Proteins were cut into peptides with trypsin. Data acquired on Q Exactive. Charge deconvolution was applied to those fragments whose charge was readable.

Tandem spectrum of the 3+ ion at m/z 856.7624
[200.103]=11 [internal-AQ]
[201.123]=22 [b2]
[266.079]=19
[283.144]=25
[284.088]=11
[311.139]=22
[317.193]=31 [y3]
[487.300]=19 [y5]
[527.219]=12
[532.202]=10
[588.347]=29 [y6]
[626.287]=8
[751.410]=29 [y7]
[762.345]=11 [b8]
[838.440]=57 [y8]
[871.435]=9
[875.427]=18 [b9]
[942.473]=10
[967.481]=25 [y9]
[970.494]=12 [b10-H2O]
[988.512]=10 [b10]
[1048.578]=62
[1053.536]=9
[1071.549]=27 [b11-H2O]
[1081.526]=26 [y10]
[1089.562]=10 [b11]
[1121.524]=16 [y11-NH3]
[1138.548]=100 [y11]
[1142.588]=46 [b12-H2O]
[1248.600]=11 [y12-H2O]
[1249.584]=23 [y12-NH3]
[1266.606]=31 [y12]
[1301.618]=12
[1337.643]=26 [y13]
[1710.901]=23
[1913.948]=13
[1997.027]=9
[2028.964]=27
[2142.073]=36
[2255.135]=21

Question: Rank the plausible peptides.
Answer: TVGSSMAQLLTAAAQGNESYTGIAAR
Assignment confidence: 0.99